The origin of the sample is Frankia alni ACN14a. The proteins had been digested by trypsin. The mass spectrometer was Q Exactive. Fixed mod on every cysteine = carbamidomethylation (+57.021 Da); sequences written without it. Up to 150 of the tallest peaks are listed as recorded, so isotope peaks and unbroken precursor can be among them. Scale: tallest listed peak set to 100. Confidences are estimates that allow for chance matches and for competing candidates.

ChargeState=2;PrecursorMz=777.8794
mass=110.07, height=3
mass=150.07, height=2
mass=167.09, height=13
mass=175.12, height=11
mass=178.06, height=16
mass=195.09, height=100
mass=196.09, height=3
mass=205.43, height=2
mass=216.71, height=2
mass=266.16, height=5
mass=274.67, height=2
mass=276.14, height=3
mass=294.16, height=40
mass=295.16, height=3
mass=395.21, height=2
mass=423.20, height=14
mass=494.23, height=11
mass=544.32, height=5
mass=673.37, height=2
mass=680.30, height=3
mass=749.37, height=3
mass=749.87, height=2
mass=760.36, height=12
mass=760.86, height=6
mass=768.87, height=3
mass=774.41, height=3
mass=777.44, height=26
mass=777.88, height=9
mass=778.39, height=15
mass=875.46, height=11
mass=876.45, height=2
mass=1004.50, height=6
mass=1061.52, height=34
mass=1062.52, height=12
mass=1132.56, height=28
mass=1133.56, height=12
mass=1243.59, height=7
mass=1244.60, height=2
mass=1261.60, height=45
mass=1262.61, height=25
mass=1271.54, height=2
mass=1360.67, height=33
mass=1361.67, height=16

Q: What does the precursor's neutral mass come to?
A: 1553.744 Da, from (m/z − 1.00728) × 2.

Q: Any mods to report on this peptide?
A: Nope.

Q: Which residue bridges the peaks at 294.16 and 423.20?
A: The interval measures 129.04 and matches glutamate (E), residue mass 129.04.

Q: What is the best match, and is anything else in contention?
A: {"GHVEAGETTEQAAVR": "99%"}

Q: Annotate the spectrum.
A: 195.09 (b2), 1261.60 (y12), 294.16 (b3), 1061.52 (y10), 1360.67 (y13), 1132.56 (y11), 1262.61 (y12 M+1), 1361.67 (y13 M+1), 423.20 (b4), 167.09 (a2), 1133.56 (y11 M+1), 1062.52 (y10 M+1), 494.23 (b5), 175.12 (y1), 875.46 (y8), 777.88 (precursor++), 1243.59 (y12-H2O), 1004.50 (y9), 266.16 (a3), 544.32 (y5), 196.09 (b2 M+1), 276.14 (b3-H2O), 680.30 (b7), 768.87 (precursor-H2O++), 295.16 (b3 M+1), 749.37 (y14++), 110.07 (H immonium), 774.41 (y7), 749.87 (y14++ M+1), 395.21 (a4), 673.37 (y6)

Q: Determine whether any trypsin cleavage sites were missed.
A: Missed sites: 0.

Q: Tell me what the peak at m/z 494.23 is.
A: At m/z 494.23 the ion is b5, which denotes the first 5 residues (GHVEA), charge 1+.

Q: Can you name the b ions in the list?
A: b2, b3, b4, b5 and b7.